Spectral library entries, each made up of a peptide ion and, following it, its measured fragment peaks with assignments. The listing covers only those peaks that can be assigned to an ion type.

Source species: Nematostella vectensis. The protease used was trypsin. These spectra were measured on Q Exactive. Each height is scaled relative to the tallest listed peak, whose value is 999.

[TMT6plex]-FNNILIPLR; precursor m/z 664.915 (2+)
120.081/196 imm(F)
158.091/139 y1-NH3
175.118/999 y1
230.169/864 cleaved tag
349.241/123 a1
368.229/228 y3-NH3
385.254/336 y3
605.320/377 b3
611.421/122 y5
718.404/414 b4
814.457/119 b5-NH3
831.490/502 b5
944.567/330 b6
952.590/107 y8
Assignment confidence: 98%

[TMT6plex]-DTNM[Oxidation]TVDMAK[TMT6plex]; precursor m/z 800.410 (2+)
230.169/999 cleaved tag
345.196/416 b1
376.274/433 y1
418.248/99 a2
446.243/169 b2
447.311/242 y2
532.291/320 a3
560.285/220 b3
578.351/717 y3
643.322/108 b4-CH4SO
693.377/288 y4
744.369/150 b5-CH4SO
792.445/357 y5
843.438/127 b6-CH4SO
893.492/182 y6
958.463/550 b7-CH4SO
976.529/129 y7-CH4SO
1022.461/96 b7
1089.502/147 b8-CH4SO
1090.574/94 y8-CH4SO
1160.540/115 b9-CH4SO
1191.621/149 y9-CH4SO
Assignment confidence: 99%

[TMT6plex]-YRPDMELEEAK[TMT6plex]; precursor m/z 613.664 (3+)
102.055/218 imm(E)
104.053/87 imm(M)
136.076/26 imm(Y)
213.087/63 internal PD
230.170/332 cleaved tag
243.134/40 internal EL
275.170/80 b2^2
376.275/294 y1
393.233/34 b1
447.312/321 y2
532.307/76 b2-NH3
549.335/28 b2
558.344/47 y3-H2O
576.354/290 y3
687.385/42 y4-H2O
705.396/258 y4
744.386/172 b4-NH3
761.413/999 b4
818.481/144 y5
875.427/92 b5-NH3
892.455/51 b5
929.512/28 y6-H2O
947.523/37 y6
993.501/205 a6
1004.469/190 b6-NH3
1021.495/413 b6
1078.565/173 y7
1106.587/127 a7
1134.580/122 b7
1235.623/99 a8
1263.623/270 b8
1290.642/33 y9
1364.669/93 a9
1392.664/256 b9
1435.698/29 a10
1463.697/81 b10
Assignment confidence: 99%

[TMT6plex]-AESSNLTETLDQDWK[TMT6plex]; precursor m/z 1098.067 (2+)
101.071/99 imm(Q)
159.091/76 imm(W)
230.170/999 cleaved tag
273.212/170 a1
301.207/116 b1
376.275/337 y1
402.253/70 a2
430.249/233 b2
562.354/835 y2
604.309/100 b4
677.384/68 y3
690.358/71 a5
718.354/149 b5
803.440/105 a6
805.439/308 y4
831.437/145 b6
920.461/92 y5
1033.543/75 y6
1061.525/143 b8
1089.051/122 prec-H2O^2
1134.584/135 y7
1162.577/75 b9
1364.672/119 y9
1390.691/246 b11
1477.754/66 y10
1633.776/247 b13
Assignment confidence: 99%

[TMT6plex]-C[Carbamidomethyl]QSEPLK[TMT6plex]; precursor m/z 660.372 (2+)
230.169/999 cleaved tag
362.205/146 a1
376.274/363 y1
390.199/252 b1
489.357/34 y2
490.264/64 a2
518.258/183 b2
577.293/50 a3
586.410/684 y3
605.289/179 b3
697.441/41 y4-H2O
706.336/169 a4
715.453/64 y4
716.321/42 b4-H2O
734.332/504 b4
802.484/132 y5
831.380/58 b5
913.517/51 y6-NH3
916.470/74 a6
930.543/91 y6
944.467/120 b6
Assignment confidence: 99%

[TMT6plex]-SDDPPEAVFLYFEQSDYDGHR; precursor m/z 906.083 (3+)
101.071/17 imm(Q)
110.071/32 imm(H)
120.081/654 imm(F)
136.075/221 imm(Y)
158.092/25 y1-NH3
175.118/226 y1
195.087/33 internal GH
219.148/16 internal VF-CO
227.102/89 internal PE
230.169/22 cleaved tag
233.164/66 internal FL-CO
247.143/30 internal VF
249.122/34 internal FE-CO
249.159/33 internal LY-CO
261.159/62 internal FL
277.117/40 internal FE
277.153/31 internal LY
283.143/86 internal YF-CO
298.138/41 internal PEA
311.137/42 internal YF
312.176/34 y2
324.154/64 internal PPE
352.171/27 y3-NH3
369.198/522 y3
395.191/45 internal PPEA
424.222/17 internal FLY
432.227/72 b2
440.179/19 internal YFE
484.224/45 y4
494.259/29 internal PPEAV
529.244/36 b3-H2O
547.254/832 b3
641.328/19 internal PPEAVF
644.306/321 b4
647.287/179 y5
741.359/208 b5
762.313/63 y6
842.407/43 a6
849.345/144 y7
852.390/27 b6-H2O
870.401/647 b6
913.442/17 a7
923.427/43 b7-H2O
941.438/999 b7
959.392/44 y8-H2O
960.379/59 y8-NH3
977.403/106 y8
1012.510/34 a8
1022.494/19 b8-H2O
1040.506/463 b8
1088.435/59 y9-H2O
1106.446/141 y9
1187.574/153 b9
1253.513/195 y10
1300.658/42 b10
1416.575/149 y11
1529.658/49 y12
1676.730/26 y13
Assignment confidence: 99%